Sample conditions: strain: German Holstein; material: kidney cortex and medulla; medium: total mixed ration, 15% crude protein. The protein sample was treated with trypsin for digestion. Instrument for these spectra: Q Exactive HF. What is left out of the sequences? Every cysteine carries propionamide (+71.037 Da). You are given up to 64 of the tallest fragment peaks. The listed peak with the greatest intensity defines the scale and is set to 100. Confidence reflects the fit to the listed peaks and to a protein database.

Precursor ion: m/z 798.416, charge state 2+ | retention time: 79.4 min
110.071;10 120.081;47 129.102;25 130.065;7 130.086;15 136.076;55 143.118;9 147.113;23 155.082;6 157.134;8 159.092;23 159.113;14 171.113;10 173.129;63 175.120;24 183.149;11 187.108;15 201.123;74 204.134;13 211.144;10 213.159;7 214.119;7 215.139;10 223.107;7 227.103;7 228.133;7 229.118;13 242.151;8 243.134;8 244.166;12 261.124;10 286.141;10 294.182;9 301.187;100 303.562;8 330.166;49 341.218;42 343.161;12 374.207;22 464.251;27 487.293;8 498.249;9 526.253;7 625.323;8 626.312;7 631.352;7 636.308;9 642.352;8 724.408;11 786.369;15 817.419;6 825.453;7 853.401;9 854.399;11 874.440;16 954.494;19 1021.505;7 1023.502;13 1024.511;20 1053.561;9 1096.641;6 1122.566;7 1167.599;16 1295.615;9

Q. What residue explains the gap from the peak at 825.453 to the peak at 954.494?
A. Between the peaks lies a gap of 129.041, matching glutamate (E), for which the residue mass is 129.043.

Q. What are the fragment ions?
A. 147.11 is y1; 204.13 is y2; 301.19 is y3; 464.25 is y4; 724.41 is y6; 825.45 is y7; 954.49 is y8; 1053.56 is y9; 1167.60 is y10; 201.12 is b2; 330.17 is b3; 642.35 is b6; 129.10 is y1-H2O; 130.09 is y1-NH3; 187.11 is y2-NH3; 526.25 is b5-NH3; 625.32 is b6-NH3; 173.13 is a2; 155.08 is internal PG; 214.12 is internal VN; 215.14 is internal LE-CO; 229.12 is internal EV; 243.13 is internal LE; 261.12 is internal YP; 343.16 is internal EVN; 374.21 is internal LYP; 120.08 is imm F; 136.08 is imm Y

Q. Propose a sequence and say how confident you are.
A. SLEVNVETFLYPGK (99%)

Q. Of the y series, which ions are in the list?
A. y1, y2, y3, y4, y6, y7, y8, y9 and y10.

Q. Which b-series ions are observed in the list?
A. b2, b3 and b6.

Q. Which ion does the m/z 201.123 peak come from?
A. Ion b2 is the peak at m/z 201.123: the first 2 residues (SL), charge 1+.

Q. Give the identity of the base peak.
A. The annotation at m/z 301.187 is y3, which stands for the last 3 residues (PGK), charge 1+.